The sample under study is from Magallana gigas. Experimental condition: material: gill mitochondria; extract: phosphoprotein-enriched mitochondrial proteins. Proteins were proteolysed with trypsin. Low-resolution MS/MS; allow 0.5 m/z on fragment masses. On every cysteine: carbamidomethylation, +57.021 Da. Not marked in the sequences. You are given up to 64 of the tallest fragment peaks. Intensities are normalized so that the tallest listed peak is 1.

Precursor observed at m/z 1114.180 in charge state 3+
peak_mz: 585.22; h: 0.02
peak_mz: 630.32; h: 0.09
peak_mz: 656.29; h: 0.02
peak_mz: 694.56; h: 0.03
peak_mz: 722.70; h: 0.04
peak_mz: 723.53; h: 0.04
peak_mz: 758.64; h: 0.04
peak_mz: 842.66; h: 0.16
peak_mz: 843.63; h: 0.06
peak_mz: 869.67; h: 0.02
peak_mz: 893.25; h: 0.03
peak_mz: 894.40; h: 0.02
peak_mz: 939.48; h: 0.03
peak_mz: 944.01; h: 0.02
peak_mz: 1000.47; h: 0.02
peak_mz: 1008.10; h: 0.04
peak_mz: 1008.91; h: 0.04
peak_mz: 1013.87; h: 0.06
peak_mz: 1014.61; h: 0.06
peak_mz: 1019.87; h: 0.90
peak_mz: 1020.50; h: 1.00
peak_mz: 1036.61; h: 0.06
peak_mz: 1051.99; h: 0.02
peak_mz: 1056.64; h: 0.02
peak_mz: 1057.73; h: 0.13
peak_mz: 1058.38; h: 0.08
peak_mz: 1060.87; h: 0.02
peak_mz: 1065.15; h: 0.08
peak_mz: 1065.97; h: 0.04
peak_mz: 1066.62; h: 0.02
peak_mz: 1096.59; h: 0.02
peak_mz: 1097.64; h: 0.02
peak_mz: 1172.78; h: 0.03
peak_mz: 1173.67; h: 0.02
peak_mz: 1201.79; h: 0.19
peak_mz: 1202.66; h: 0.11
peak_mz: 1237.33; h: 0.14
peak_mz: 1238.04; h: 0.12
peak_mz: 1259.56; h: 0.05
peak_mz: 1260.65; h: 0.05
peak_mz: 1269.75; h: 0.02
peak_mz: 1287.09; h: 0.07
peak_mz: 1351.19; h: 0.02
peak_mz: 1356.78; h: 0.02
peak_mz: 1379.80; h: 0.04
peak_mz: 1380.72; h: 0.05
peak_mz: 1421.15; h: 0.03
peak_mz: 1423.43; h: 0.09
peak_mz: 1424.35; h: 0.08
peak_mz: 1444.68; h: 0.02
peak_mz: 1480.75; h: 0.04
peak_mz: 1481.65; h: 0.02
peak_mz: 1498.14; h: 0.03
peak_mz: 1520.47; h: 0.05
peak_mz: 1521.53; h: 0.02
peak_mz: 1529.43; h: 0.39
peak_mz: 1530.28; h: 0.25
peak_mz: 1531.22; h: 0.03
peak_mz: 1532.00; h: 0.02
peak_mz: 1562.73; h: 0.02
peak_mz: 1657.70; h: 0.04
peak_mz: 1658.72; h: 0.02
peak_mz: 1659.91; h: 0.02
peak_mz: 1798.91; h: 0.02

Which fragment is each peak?
1259.56 = y12, 694.56 = y14(2+), 1444.68 = y15, 842.66 = y18(2+), 893.25 = y19(2+), 1008.10 = y21(2+), 1036.61 = y22(2+), 1065.15 = y23(2+), 1201.79 = y26(2+), 1237.33 = y27(2+), 1379.80 = y30(2+), 1423.43 = y31(2+), 1480.75 = y32(2+), 1529.43 = y33(2+), 1019.87 = y33(3+), 1057.73 = y34(3+), 939.48 = b10, 1657.70 = b18, 630.32 = y6-NH3 or y12(2+), 1260.65 = y12 13C, 1658.72 = b18 13C

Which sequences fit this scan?
LGIPDSGEVAGSEGGETTPAAGGAPAEGEEGKDEAK - high